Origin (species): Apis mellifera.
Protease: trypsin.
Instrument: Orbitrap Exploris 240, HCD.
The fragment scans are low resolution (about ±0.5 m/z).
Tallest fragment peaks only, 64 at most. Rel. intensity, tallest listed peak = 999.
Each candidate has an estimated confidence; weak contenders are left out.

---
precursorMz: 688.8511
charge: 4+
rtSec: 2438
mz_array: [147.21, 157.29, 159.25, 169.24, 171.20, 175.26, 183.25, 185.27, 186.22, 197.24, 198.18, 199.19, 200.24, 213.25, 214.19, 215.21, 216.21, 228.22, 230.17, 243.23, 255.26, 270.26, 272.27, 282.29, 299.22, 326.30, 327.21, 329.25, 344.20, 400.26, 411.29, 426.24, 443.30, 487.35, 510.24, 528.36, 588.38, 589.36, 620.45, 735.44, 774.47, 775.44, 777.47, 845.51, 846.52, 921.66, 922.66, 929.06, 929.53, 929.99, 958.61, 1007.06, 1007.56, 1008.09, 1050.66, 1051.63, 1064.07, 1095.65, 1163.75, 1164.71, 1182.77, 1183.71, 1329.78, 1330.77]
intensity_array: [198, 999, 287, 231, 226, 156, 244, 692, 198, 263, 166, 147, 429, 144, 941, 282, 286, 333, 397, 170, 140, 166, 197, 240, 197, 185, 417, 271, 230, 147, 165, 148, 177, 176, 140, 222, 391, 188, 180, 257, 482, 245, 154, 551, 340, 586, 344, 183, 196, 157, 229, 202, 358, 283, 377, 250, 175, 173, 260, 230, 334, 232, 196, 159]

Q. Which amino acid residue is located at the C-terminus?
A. R (arginine).

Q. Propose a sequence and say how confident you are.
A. ALNTQVIGVSTDSHFSHLAWTNTPR
Confidence: 0.99

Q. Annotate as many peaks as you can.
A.
175.26 → y1
272.27 → y2
487.35 → y4
588.38 → y5
774.47 → y6
845.51 → y7
958.61 → y8
1095.65 → y9
1182.77 → y10
1329.78 → y11
929.06 → y16++
1007.06 → y18++
185.27 → b2
299.22 → b3
400.26 → b4
528.36 → b5
255.26 → y2-NH3
282.29 → b3-NH3
157.29 → a2
159.25 → imm. W
589.36 → y5 iso1
775.44 → y6 iso1
846.52 → y7 iso1
1183.71 → y10 iso1
1330.77 → y11 iso1

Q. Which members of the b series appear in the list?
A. b2, b3, b4 and b5.

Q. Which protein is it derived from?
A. thioredoxin-dependent peroxiredoxin (408540, A0A7M6UPE5), residues 110 to 134.